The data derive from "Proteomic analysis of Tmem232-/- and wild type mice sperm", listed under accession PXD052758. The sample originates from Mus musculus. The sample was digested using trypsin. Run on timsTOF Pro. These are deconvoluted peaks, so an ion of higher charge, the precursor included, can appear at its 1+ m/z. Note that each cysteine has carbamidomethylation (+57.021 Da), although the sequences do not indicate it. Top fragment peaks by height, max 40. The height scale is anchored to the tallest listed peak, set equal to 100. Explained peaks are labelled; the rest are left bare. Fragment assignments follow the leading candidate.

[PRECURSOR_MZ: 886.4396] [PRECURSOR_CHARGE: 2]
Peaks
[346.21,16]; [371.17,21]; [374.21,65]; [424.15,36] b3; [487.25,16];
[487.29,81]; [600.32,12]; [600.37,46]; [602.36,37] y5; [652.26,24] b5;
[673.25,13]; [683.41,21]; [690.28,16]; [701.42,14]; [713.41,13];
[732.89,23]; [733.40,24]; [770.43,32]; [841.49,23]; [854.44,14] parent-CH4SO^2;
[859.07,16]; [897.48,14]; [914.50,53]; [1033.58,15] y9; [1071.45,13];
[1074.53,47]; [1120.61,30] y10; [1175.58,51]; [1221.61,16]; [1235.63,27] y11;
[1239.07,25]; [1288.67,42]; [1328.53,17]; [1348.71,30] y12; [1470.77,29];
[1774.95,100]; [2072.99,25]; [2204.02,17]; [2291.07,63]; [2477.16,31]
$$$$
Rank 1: FM(ox)ELDSFGNISNILR
Probability: 0.90
Alternative assignments: none
PTMs: oxidation on M2 | Formula: C78H122N20O25S | Mass error: +2.0 ppm | Intensity explained: 18% | Bonds covered: 5 of 14 | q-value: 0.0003 | From protein: EF-hand domain-containing family member C2 (Efhc2, Q9D485) | Protein's organism: Mus musculus | Observed mass: 1770.865 Da | Stretches of unproven order: F1-E3, F7-I10, S11-R15